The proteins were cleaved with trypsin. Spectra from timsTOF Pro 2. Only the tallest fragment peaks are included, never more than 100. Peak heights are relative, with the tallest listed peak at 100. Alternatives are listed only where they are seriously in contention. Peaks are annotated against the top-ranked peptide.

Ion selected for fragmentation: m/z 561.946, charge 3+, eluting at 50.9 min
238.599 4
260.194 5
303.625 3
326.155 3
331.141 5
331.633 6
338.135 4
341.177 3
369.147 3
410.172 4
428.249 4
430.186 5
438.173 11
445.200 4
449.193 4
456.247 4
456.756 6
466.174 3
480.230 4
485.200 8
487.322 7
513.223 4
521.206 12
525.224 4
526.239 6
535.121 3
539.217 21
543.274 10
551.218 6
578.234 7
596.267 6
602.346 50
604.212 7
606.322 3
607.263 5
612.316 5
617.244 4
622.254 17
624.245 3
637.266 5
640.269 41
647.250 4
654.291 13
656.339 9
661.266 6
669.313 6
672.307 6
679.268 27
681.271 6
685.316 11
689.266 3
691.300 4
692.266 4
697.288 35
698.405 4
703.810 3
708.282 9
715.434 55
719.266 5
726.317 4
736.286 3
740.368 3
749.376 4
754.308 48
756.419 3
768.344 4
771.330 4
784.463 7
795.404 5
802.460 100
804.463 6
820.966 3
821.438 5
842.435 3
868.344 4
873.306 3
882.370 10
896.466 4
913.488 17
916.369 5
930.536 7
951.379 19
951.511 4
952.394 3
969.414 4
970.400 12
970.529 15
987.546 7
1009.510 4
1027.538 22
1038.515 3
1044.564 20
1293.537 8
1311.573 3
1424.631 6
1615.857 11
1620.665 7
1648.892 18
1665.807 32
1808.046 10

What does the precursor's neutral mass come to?
Evaluating 3 × (m/z − 1.00728) gives 1682.816 Da.

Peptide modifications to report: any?
No, there is none to report.

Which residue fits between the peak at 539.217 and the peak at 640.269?
Subtraction gives 101.052, which matches the residue mass of threonine (T) (101.048).

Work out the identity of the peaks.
[(260.194, "y2"), (369.147, "b8-NH3++"), (438.173, "b4"), (456.247, "int LDNL"), (456.756, "y8-H2O++"), (485.200, "b10++"), (487.322, "y4"), (521.206, "b5-H2O"), (539.217, "b5"), (602.346, "y5"), (622.254, "b6-H2O"), (640.269, "b6"), (679.268, "b7-H2O"), (697.288, "b7"), (698.405, "y6-NH3"), (703.810, "b14-H2O++"), (715.434, "y6"), (726.317, "a8"), (754.308, "b8"), (784.463, "y7-H2O"), (802.460, "y7"), (882.370, "b9"), (913.488, "y8-NH3"), (930.536, "y8"), (951.379, "b10-H2O"), (952.394, "b10-NH3"), (969.414, "b10"), (970.529, "y9-NH3"), (987.546, "y9"), (1027.538, "y10-NH3"), (1044.564, "y10"), (1293.537, "b13-H2O"), (1311.573, "b13"), (1424.631, "b14")]

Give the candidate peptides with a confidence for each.
GHENTTGGQSLDNLIK
Match probability: 0.98

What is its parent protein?
Isoform 3 of Sciellin (SCEL, O95171-3), residues 338 to 353.

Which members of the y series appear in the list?
y2, y4, y5, y6, y7, y8, y9 and y10.

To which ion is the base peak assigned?
Assignment for m/z 802.460: y7, i.e. the last 7 residues (SLDNLIK), charge 1+.

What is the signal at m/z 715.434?
Identity of m/z 715.434: y6 - the last 6 residues (LDNLIK), charge 1+.